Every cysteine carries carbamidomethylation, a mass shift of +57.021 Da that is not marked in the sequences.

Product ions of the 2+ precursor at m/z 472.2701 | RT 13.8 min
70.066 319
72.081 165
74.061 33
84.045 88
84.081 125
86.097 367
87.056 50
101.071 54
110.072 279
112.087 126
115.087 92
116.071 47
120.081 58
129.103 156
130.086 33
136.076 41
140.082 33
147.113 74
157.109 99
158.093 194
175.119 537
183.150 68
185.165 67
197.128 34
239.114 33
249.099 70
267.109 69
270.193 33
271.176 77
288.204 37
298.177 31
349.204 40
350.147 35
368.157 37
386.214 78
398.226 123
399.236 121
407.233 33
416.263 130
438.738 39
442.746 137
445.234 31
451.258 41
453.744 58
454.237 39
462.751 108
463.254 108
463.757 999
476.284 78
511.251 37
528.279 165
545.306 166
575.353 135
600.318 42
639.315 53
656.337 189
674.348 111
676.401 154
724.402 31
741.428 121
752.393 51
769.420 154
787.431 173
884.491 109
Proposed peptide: RLEEQLR, 99%
Modifications: none; Monoisotopic mass: 942.5247 Da; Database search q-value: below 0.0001; Source protein: Moesin/ezrin/radixin homolog 1 (NEZAVI_LOCUS10805, A0A9P0HGV9); Residues: 369-375; Order not fixed by the main ion series: none
Fragment ions: 84.045 [immonium E-H2O], 86.097 [immonium L/I], 101.071 [immonium Q], 112.087 [immonium R-NH3], 157.109 [y_1-H2O], 158.093 [y_1-NH3], 175.119 [y_1], 270.193 [b_2], 271.176 [y_2-NH3], 288.204 [y_2], 399.236 [b_3], 416.263 [y_3], 463.757 [parent-NH3++], 511.251 [b_4-NH3], 528.279 [b_4], 545.306 [y_4], 639.315 [b_5-NH3], 656.337 [b_5], 674.348 [y_5], 741.428 [a_6], 752.393 [b_6-NH3], 769.420 [b_6], 787.431 [y_6]

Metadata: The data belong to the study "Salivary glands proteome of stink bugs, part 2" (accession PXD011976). Sample origin: Nezara viridula. Sample details: material: salivary glands; sex and stage: mature female; extract: soluble protein extract, trypsin digest. Protease: trypsin. Mass spectrometer used: Q Exactive Plus.